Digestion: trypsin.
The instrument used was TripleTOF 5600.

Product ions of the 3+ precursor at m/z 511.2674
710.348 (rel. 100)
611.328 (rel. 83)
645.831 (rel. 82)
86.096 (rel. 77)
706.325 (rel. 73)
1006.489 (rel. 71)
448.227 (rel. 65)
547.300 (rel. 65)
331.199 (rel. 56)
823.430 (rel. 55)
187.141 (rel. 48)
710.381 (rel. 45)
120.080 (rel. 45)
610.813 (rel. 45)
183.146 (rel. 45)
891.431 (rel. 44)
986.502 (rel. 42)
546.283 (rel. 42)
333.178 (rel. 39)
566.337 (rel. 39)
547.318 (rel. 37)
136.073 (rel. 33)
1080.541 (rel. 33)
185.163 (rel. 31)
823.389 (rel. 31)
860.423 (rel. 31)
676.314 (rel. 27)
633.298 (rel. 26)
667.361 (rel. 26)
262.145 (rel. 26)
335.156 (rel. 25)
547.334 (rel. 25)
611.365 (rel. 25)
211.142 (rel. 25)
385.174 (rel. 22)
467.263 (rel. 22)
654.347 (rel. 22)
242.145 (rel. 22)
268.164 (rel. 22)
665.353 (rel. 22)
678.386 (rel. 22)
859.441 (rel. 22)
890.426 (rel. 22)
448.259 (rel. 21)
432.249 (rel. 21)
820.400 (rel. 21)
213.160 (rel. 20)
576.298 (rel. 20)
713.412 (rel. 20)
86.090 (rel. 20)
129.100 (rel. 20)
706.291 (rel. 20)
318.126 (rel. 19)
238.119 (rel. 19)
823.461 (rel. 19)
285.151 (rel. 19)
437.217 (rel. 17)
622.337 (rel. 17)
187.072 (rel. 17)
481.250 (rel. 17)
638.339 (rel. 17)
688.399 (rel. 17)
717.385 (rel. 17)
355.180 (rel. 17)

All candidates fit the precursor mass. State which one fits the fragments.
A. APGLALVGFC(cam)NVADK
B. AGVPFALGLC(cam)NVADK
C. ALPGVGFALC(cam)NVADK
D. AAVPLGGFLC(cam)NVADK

Option D. Matches among the b and y ions: 6 for A, 7 for B, 8 for C and 10 for D.

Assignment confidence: 99%
Fragment assignments:
ion	m/z
y2	262.145
y3	333.178
y4	432.249
y5	546.283
y6	706.325
y10	1080.541
y12(2+)	645.831
b3	242.145
b7	566.337
b8	713.412
b10	986.502
y9-NH3	1006.489
imm(L/I)	86.096
imm(F)	120.080